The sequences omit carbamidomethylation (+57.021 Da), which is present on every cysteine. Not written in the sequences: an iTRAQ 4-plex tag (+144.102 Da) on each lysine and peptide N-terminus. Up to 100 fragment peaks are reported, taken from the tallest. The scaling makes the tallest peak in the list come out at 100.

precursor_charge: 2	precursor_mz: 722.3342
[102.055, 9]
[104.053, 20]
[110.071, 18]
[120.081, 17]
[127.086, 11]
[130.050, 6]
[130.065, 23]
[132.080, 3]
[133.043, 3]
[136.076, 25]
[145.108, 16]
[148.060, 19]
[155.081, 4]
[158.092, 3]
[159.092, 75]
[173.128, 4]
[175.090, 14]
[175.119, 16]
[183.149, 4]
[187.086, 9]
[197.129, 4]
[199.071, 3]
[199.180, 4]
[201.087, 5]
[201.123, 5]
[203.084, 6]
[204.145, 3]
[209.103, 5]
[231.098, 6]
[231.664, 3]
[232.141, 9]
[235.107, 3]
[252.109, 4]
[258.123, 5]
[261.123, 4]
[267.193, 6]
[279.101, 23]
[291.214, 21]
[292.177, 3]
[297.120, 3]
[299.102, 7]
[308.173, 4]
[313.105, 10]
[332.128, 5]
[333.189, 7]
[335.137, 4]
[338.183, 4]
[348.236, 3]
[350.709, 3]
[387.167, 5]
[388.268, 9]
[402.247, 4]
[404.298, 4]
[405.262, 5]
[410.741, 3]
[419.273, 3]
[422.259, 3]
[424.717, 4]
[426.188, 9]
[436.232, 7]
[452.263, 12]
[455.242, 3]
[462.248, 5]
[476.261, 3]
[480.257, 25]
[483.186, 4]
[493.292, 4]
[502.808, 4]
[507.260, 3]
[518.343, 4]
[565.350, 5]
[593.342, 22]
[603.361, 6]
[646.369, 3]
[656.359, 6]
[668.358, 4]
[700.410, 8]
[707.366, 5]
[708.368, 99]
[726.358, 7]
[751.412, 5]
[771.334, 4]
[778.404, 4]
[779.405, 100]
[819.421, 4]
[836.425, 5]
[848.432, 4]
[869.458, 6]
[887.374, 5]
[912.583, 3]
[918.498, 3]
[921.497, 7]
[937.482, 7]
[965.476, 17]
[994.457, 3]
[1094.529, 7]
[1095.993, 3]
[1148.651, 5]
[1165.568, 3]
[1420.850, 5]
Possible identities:
1. STFLDAWEAME | confident, 99%
Modifications: only the fixed ones | Calculated monoisotopic mass: 1442.6510 Da | Intensity explained: 57% | From protein: Aldo-keto reductase family 1 member B7 (Akr1b7, P21300) | Residues: 136-146 | Protein's organism: Mus musculus | Specificity: one end was not made by the enzyme
Ion assignments:
imm. E: 102.055
imm. M: 104.053
imm. F: 120.081
y1-H2O: 130.050
cleaved tag: 145.108
y1: 148.060
imm. W: 159.092
internal AM-CO: 175.090
internal EA: 201.087
internal AM: 203.084
a1: 204.145
b1: 232.141
internal AW: 258.123
y2: 279.101
y3-H2O: 332.128
b2: 333.189
internal AWE: 387.167
a3: 452.263
b3-H2O: 462.248
b3: 480.257
a4: 565.350
b4: 593.342
b5: 708.368
a6: 751.412
b6: 779.405
b7: 965.476
b8: 1094.529
b9: 1165.568

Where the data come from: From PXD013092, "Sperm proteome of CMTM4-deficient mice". The specimen is from Mus musculus. Sample conditions: material: sperm; itraq mix: Cmtm4 knockout and wild type. The peptides come from proteins digested with trypsin. These spectra were measured on Q Exactive.